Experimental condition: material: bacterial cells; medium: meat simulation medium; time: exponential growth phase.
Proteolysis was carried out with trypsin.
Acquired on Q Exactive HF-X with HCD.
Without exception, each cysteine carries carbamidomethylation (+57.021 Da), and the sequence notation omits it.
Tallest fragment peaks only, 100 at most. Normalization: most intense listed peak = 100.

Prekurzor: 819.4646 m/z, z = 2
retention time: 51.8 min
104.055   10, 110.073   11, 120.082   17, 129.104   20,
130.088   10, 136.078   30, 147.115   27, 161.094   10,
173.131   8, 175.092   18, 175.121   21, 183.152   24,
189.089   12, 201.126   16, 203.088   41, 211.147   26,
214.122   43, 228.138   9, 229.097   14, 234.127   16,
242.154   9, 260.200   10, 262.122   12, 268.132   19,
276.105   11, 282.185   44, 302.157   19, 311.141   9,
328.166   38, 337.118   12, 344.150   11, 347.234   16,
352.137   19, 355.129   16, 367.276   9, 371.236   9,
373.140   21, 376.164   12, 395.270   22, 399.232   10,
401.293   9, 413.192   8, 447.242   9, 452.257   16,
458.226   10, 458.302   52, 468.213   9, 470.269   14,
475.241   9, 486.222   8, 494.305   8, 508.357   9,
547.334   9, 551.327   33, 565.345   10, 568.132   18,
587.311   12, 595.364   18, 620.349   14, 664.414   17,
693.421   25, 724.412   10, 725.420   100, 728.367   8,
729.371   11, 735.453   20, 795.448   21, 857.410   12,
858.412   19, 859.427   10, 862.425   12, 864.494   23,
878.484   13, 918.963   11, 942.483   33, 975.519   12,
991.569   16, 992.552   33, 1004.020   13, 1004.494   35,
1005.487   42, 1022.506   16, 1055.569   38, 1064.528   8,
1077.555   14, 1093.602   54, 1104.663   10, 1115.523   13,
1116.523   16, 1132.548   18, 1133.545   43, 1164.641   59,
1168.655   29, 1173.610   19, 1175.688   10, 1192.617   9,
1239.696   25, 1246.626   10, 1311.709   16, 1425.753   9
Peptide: STPLALLM[Oxidation]AEHPTLK
ID confidence: high
Competing matches: none in contention
Modified residues: oxidation on M8
Formula: C73H124N18O22S
Theoretical neutral mass: 1636.8858 Da
Intensity explained: 36%
Bonds covered: 11 of 14
Protein's organism: Carnobacterium maltaromaticum
Neutral mass: 1636.915 Da
Stretches of unproven order: S1-T2, P3-L4, P12-T13
Ion assignments:
mz,ion
147.115,y1
260.200,y2
458.302,y4
595.364,y5
724.412,y6
795.448,y7
942.483,y8
1055.569,y9
1168.655,y10
1239.696,y11
620.349,y11^2
725.420,y13^2
189.089,b2
399.232,b4
470.269,b5
129.104,y1-H2O
130.088,y1-NH3
878.484,y8-CH4SO
991.569,y9-CH4SO
1104.663,y10-CH4SO
1175.688,y11-CH4SO
693.421,y13-CH4SO^2
268.132,b3-H2O
452.257,b5-H2O
565.345,b6-H2O
161.094,a2
371.236,a4
282.185,internal PLA
395.270,internal PLAL
508.357,internal PLALL
104.055,immonium M
110.073,immonium H